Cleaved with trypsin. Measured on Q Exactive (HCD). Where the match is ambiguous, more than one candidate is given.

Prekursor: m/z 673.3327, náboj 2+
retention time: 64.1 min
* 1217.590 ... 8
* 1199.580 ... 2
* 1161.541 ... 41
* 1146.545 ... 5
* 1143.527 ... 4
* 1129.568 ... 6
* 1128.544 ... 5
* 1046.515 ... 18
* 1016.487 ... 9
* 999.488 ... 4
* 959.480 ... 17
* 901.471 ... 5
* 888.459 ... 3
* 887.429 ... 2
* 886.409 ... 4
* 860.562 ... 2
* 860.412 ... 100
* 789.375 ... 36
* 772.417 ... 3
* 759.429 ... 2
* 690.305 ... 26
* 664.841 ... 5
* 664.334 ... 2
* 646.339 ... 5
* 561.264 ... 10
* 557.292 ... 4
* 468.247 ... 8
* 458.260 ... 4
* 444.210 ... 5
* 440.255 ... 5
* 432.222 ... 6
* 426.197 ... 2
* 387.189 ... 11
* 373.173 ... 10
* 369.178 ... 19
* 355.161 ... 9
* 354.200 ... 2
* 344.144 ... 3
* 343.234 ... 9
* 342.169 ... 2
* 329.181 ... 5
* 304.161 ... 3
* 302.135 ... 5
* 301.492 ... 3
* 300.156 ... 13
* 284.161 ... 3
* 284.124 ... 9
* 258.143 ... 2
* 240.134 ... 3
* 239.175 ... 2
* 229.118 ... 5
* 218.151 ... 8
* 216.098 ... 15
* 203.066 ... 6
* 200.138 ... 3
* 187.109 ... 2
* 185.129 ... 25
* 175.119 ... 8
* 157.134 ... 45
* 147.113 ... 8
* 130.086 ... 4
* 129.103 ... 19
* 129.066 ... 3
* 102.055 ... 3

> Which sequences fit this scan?
AIDSVAVEEQER
Est. probability: 0.99
Close rivals: n/a

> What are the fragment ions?
102.06	immonium E
157.13	a2
175.12	y1
185.13	b2
187.11	SV internal
203.07	DS internal
229.12	ID internal
240.13	SVA-H2O internal
258.14	SVA internal
284.12	DSV-H2O internal
300.16	b3
302.14	DSV internal
304.16	y2
369.18	b4-H2O
373.17	DSVA internal
387.19	b4
432.22	y3
468.25	b5-H2O
557.29	b6
561.26	y4
664.33	precursor-H2O 2+
690.31	y5
789.38	y6
860.41	y7
959.48	y8
1046.52	y9
1143.53	y10-H2O
1161.54	y10
Likely co-fragmented peptide: KAEEELGELEAK (2+, m/z 673.34): y1 147.11, b2 200.14, y2 218.15, b3 329.18, y6 646.34, y7 759.43, b10 1128.54, b11 1199.58, y11 1217.59